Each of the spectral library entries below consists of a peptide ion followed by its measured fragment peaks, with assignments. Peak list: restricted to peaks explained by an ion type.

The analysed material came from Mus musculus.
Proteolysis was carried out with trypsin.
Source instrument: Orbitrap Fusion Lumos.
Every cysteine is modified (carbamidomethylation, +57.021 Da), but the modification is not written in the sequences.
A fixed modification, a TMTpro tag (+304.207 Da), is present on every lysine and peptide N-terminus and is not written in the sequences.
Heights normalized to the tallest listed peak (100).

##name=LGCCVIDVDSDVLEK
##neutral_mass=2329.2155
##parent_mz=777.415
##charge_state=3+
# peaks
- 102.056=7.2 <imm E>
- 187.108=26.8 <internal-DV-28>
- 215.103=22.1 <internal-DV>
- 229.120=7.7 <internal-ID>
- 300.085=10.4 <internal-DSD-18>
- 302.136=7.1 <internal-VDS>
- 305.215=20.9 <tag ion>
- 318.095=12.7 <internal-DSD>
- 328.189=8.1 <internal-VID>
- 330.131=11.2 <internal-DVD>
- 390.305=7.3 <a1>
- 417.165=7.8 <internal-DVDS>
- 418.300=32.3 <b1>
- 451.322=96.8 <y1>
- 475.323=22.4 <b2>
- 562.357=11.1 <y2-18>
- 580.366=87.7 <y2>
- 635.353=42.3 <b3>
- 693.450=76.8 <y3>
- 767.391=19.1 <a4>
- 792.524=16.5 <y4>
- 795.384=96.4 <b4>
- 866.460=24.7 <a5>
- 894.453=100.0 <b5>
- 907.549=6.9 <y5>
- 1007.538=36.2 <b6>
- 1109.611=6.9 <y7>
- 1122.566=55.6 <b7>
- 1538.727=6.8 <b11>
//
Chance of being right: 99%

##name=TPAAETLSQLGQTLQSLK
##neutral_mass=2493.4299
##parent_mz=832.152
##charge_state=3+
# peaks
- 101.072=14.6 <imm Q>
- 186.087=8.9 <internal-GQ>
- 215.141=8.2 <internal-TL>
- 216.099=11.4 <internal-SQ>
- 269.127=10.7 <internal-GQT-18>
- 287.139=8.0 <internal-GQT>
- 299.175=10.5 <internal-QLG>
- 305.216=20.2 <tag ion>
- 406.265=24.5 <b1>
- 451.322=100.0 <y1>
- 564.406=45.8 <y2>
- 574.358=22.4 <b3>
- 645.390=31.0 <b4>
- 651.439=96.2 <y3>
- 762.466=10.6 <y4-17>
- 774.432=36.7 <b5>
- 779.494=17.8 <y4>
- 857.483=15.0 <b6-18>
- 875.489=18.4 <b6>
- 892.580=8.2 <y5>
- 988.570=13.9 <b7>
- 993.628=8.5 <y6>
//
Chance of being right: 99%

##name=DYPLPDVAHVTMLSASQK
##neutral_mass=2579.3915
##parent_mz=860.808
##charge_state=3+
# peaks
- 110.072=100.0 <imm H>
- 136.076=4.6 <imm Y>
- 181.110=2.9 <internal-AH-28>
- 209.104=6.2 <internal-AH>
- 209.139=6.3 <internal-HV-28>
- 213.088=16.6 <internal-PD>
- 237.136=5.9 <internal-HV>
- 305.215=10.8 <tag ion>
- 308.172=4.1 <internal-VAH>
- 312.157=9.9 <internal-PDV>
- 338.185=3.2 <internal-HVT>
- 383.195=6.1 <internal-PDVA>
- 420.243=23.6 <b1>
- 451.323=20.4 <y1>
- 520.253=4.2 <internal-PDVAH>
- 555.309=4.3 <a2>
- 579.382=8.2 <y2>
- 583.307=33.2 <b2>
- 619.323=4.0 <internal-PDVAHV>
- 656.849=23.1 <b9^2>
- 666.413=16.8 <y3>
- 680.355=7.4 <b3>
- 703.390=3.5 <y10^2>
- 706.383=9.5 <b10^2>
- 737.454=12.9 <y4>
- 747.901=16.1 <b11-18^2>
- 756.902=10.2 <b11^2>
- 765.446=11.6 <a4>
- 793.444=72.2 <b4>
- 824.485=22.5 <y5>
- 937.567=9.6 <y6>
- 1005.524=31.0 <b6>
- 1068.605=6.9 <y7>
- 1104.590=15.4 <b7>
- 1169.658=13.5 <y8>
- 1175.633=46.1 <b8>
- 1268.734=5.3 <y9>
//
Chance of being right: 99%

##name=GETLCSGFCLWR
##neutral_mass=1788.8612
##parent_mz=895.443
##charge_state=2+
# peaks
- 120.081=46.1 <imm F>
- 158.093=16.9 <y1-17>
- 159.092=39.7 <imm W>
- 175.120=100.0 <y1>
- 305.217=25.0 <tag ion>
- 344.173=25.9 <y2-17>
- 361.200=19.5 <y2>
- 491.279=26.3 <b2>
- 592.330=31.1 <b3>
- 634.310=11.4 <y4>
- 705.413=29.0 <b4>
- 838.412=25.0 <y6>
- 865.451=17.0 <b5>
- 925.438=18.1 <y7>
- 952.478=12.0 <b6>
- 1009.500=24.1 <b7>
- 1085.471=14.8 <y8>
- 1156.557=11.0 <b8>
- 1157.564=15.1 <b8 M+1>
//
Chance of being right: 99%